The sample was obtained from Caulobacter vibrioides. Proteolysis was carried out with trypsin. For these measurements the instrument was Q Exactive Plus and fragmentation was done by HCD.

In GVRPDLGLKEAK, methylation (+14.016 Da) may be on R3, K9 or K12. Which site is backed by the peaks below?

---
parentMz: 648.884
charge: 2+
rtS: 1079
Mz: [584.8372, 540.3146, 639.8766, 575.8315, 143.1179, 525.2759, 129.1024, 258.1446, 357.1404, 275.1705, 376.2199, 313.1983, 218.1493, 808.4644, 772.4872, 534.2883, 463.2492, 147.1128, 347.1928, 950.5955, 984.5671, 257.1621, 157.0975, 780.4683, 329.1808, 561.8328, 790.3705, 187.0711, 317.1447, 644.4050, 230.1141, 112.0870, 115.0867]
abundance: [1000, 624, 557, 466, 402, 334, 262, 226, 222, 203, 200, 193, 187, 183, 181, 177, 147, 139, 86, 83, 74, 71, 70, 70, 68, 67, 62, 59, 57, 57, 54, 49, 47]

The location is K9: GVRPDLGLK[Methyl]EAK. y2 at 218.1493, b10++ at 540.3146 and b11++ at 575.8315: consistent with K9, not with K12. b3 at 313.1983, b5 at 525.2759 and b8 at 808.4644 can be explained by K9 but not by R3.

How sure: probable, 90%
Identified fragments:
Imm-R-NH3	112.09
a2	129.10
y1	147.11
b2	157.10
y2	218.15
b3	313.20
y3-H2O	329.18
y3	347.19
b5	525.28
b10++	540.31
y10-H2O++	561.83
b11++	575.83
prec-H2O++	639.88
y7	772.49
a8	780.47
b8	808.46
y9	984.57